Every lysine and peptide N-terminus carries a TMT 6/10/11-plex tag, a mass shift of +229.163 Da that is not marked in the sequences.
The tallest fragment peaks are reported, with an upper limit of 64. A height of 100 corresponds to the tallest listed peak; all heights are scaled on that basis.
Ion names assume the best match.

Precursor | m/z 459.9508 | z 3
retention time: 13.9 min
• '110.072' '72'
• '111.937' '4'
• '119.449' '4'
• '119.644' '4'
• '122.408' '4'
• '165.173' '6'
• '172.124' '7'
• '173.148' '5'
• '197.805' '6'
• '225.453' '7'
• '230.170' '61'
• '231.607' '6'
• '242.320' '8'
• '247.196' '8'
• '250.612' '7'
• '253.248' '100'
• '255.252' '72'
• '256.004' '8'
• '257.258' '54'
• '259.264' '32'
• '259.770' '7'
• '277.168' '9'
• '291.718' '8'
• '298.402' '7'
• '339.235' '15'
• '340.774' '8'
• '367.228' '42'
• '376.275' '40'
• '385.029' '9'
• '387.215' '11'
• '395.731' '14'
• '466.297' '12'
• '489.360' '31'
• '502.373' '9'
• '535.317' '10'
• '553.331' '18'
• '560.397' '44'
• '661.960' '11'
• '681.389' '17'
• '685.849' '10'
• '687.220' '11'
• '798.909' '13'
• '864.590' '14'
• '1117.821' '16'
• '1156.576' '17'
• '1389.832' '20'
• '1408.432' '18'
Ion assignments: 376.28 [y1 +K] | 489.36 [y2 +I] | 560.40 [y3 +A] | 367.23 [b1 +H] | 466.30 [b2 +V] | 553.33 [b3 +S] | 277.17 [b3++] | 681.39 [b4 +Q] | 535.32 [b3-H2O] | 339.24 [a1] | 110.07 [H immonium] | 230.17 [tag ion]
Peptide: HVSQHAIK
Conf.: very high, 99%
Formula: C56[13C]8H106N16[15N]2O15
Precursor error: +0.8 ppm
Cleavages seen: 7 of 7
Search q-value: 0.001
Precursor neutral mass: 1376.831 Da
Order not fixed by the main ion series: none

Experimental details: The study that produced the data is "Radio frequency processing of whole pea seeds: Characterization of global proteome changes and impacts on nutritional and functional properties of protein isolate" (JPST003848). The sample analysed here came from Lathyrus oleraceus subsp. oleraceus. Enzymatic digestion was performed using trypsin. Instrument | Q Exactive.